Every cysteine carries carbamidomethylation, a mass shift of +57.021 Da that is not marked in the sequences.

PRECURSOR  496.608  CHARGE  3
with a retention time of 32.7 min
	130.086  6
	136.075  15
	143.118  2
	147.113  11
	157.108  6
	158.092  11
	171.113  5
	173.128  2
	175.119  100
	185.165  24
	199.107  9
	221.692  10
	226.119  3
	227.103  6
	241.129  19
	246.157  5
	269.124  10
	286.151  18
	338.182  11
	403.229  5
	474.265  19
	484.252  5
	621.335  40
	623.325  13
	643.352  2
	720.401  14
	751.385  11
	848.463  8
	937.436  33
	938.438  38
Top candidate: REPTRQVFAVQ[Deamidated]R
How sure: high, 98%
Modifications: deamidation on Q11 | Bond coverage: 8 of 11 | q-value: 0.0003 | From protein: Neutrophil elastase (ELANE, P08246) | Residues: 92-103 | Organism: Homo sapiens | Stretches of unproven order: R1-E2, P3-T4, V10-Q11
Fragment annotation:
	130.086  6 ?
	136.075  15 ?
	143.118  2 AV-CO internal
	147.113  11 ?
	157.108  6 y1-H2O
	158.092  11 y1-NH3
	171.113  5 AV internal
	173.128  2 ?
	175.119  100 y1
	185.165  24 ?
	199.107  9 PT internal
	221.692  10 ?
	226.119  3 ?
	227.103  6 EP internal
	241.129  19 ?
	246.157  5 ?
	269.124  10 b2-NH3
	286.151  18 b2
	338.182  11 ?
	403.229  5 y3
	474.265  19 y4
	484.252  5 b4
	621.335  40 y5
	623.325  13 b5-NH3
	643.352  2 ?
	720.401  14 y6
	751.385  11 b6-NH3
	848.463  8 y7
	937.436  33 ?
	938.438  38 ?

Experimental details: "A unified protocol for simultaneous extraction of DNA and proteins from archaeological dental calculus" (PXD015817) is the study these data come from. organism=Homo sapiens. Sample details: material: archaeological dental calculus. The proteins had been digested by trypsin. Spectrometer: Q Exactive.